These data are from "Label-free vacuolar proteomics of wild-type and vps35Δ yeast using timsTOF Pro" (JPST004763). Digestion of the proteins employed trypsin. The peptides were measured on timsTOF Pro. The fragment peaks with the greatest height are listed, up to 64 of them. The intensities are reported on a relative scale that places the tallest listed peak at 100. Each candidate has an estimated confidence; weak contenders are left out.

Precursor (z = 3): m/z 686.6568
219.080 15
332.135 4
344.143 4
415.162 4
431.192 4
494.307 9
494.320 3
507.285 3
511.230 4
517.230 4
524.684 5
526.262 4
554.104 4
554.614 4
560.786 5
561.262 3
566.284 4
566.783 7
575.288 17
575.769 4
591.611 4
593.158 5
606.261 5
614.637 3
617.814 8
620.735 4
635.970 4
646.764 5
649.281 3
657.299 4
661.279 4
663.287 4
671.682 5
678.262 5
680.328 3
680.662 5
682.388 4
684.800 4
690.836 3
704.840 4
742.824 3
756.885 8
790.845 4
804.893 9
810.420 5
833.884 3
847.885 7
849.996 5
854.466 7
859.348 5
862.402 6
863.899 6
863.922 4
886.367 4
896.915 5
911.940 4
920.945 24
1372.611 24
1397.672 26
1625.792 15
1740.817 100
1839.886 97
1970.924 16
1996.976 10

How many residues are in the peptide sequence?
Peptide length = 18 residues.

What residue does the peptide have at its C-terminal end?
Lysine [K].

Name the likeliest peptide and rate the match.
SMVDDIYNHETASTPHIK (99%)

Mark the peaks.
219.080 b2; 344.143 int DDI; 415.162 b4-H2O; 494.307 y4; 560.786 y10++; 617.814 y11++; 661.279 b6; 680.662 prec-H2O+++; 682.388 y6; 690.836 y12-NH3++; 804.893 y14-NH3++; 854.466 y8; 862.402 y15-NH3++; 911.940 y16-NH3++; 1397.672 y12; 1625.792 y14; 1740.817 y15; 1839.886 y16; 1970.924 y17